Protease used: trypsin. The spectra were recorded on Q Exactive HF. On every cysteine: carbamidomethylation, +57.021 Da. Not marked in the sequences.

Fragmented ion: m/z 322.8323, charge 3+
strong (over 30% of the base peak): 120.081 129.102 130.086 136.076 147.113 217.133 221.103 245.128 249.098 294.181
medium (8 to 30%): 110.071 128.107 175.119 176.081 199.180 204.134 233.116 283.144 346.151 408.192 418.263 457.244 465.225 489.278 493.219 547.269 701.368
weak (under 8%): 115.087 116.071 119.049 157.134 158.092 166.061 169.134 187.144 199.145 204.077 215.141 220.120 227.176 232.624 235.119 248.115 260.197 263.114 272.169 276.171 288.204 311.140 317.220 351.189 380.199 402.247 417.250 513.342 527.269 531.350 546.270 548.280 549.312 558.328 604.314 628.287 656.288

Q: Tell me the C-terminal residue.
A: Lysine (K).

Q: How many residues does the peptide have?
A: It has 7 residues.

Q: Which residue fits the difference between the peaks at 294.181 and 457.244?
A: The observed gap, 163.063, agrees with the residue mass of tyrosine (Y), 163.063.

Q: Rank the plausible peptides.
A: QHPFYFK (confidence 99%)

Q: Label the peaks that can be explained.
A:
y1: 147.113
y2: 294.181
y3: 457.244
y4: 604.314
y5: 701.368
y5(2+): 351.189
y1-H2O: 129.102
y1-NH3: 130.086
y2-H2O: 276.171
b2-H2O: 248.115
b2-NH3: 249.098
b3-NH3: 346.151
b4-NH3: 493.219
b5-NH3: 656.288
PF-CO internal: 217.133
HP internal: 235.119
PF internal: 245.128
FY-CO internal: 283.144
FY internal: 311.140
PFY internal: 408.192
H immonium: 110.071
F immonium: 120.081
Y immonium: 136.076

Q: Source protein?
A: N-alpha-acetyltransferase 15, NatA auxiliary subunit (NAA15, Q9BXJ9), residues 550 to 556.

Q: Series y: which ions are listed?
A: y1, y2, y3, y4 and y5.

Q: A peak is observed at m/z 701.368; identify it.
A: The m/z 701.368 peak is y5, meaning the last 5 residues (PFYFK), charge 1+.